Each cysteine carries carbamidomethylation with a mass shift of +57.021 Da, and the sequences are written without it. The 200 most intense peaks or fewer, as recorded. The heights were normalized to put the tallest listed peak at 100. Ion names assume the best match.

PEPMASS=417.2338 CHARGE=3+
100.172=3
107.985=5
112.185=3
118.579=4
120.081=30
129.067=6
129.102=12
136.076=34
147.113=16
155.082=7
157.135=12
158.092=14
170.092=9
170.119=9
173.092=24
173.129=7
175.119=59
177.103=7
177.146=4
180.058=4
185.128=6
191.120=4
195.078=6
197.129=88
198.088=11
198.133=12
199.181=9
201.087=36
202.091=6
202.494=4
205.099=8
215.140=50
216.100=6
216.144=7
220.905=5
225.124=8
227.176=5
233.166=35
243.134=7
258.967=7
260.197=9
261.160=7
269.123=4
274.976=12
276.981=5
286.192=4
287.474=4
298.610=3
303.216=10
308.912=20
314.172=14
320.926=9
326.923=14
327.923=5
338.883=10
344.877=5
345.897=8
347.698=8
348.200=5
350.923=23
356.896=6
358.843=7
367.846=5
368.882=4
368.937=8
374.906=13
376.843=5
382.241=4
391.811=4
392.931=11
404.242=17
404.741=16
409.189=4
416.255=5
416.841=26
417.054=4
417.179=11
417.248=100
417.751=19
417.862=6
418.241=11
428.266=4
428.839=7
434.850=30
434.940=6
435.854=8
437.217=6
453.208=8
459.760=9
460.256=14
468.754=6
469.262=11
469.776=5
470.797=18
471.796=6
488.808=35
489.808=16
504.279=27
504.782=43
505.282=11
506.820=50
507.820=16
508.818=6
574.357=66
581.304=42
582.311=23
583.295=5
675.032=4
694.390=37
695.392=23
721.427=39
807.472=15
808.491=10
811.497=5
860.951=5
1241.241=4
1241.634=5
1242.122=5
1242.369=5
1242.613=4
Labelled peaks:
ion	m/z
y(1)	147.11
y(2)	303.22
y(4)	581.30
y(5)	694.39
y(5)(2+)	347.70
y(6)	807.47
y(6)(2+)	404.24
y(8)(2+)	504.28
b(2)	243.13
b(3)	314.17
y(1)-H2O	129.10
y(2)-NH3	286.19
y(7)-H2O(2+)	459.76
b(2)-H2O	225.12
a(2)	215.14
immonium Y	136.08
a(2)+i	216.14
y(5)(2+)+i	348.20
y(6)(2+)+i	404.74
y(4)+i	582.31
y(5)+i	695.39
Likeliest peptide: EIAEILYDRK, probability 0.99
Modifications: none
Theoretical neutral mass: 1248.6714 Da
Matched intensity: 23%
Backbone bonds with an ion: 7 of 9
Measured neutral mass: 1248.680 Da
Residues whose order the peaks leave open: E1-I2, Y7-D8

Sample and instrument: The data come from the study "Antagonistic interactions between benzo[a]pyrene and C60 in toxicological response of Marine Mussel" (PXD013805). This sample is of Mytilus galloprovincialis origin. Enzyme used for proteolysis: trypsin. The instrument used was LTQ Orbitrap Velos.